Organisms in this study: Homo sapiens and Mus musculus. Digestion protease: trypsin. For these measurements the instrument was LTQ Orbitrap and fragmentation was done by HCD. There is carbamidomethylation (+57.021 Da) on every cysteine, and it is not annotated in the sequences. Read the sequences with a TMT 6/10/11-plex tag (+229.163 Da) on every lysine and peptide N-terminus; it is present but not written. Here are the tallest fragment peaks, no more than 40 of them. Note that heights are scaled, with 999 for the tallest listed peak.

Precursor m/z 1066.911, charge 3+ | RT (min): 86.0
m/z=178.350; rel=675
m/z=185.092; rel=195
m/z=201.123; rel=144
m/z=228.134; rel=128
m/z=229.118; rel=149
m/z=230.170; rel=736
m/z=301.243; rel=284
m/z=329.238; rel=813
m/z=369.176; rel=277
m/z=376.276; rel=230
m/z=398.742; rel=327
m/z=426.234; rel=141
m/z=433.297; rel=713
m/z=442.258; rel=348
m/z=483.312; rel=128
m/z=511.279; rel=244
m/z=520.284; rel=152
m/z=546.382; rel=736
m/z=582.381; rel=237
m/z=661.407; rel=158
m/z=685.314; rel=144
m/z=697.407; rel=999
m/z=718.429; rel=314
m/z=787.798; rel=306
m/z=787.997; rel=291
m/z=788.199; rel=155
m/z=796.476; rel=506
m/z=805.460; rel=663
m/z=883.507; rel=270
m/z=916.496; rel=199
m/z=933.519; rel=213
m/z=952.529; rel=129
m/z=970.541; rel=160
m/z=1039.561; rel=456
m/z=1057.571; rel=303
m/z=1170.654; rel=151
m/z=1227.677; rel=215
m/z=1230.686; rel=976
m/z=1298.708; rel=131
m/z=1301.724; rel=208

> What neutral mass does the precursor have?
It is 3197.711 Da, since (m/z − 1.00728) × 3 gives that value.

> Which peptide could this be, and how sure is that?
VPGVDVSSSLGAGSVEVQAPSLQSGDIGK 0.99

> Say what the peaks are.
b5 697.41; y10 1230.69; b1 329.24; intact tag 230.17; y3 546.38; y2 433.30; y6 805.46; b6 796.48; b9-H2O 1039.56; y5 718.43; b9 1057.57; a1 301.24; int PGVD 369.18; b7 883.51; b4 582.38; y1 376.28; b11 1227.68; y7 933.52; y11 1301.72; y7-NH3 916.50; int PS 185.09; b8 970.54; y4 661.41; b10 1170.65; int VE 229.12; int SL 201.12; int PSLQ 426.23; b12 1298.71; b8-H2O 952.53; int VQ 228.13; b3 483.31

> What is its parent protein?
AHNAK nucleoprotein (Ahnak, E9Q616, Mus musculus), residues 277 to 305.

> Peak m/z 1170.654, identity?
m/z 1170.654 corresponds to b10, i.e. the first 10 residues (VPGVDVSSSL), charge 1+.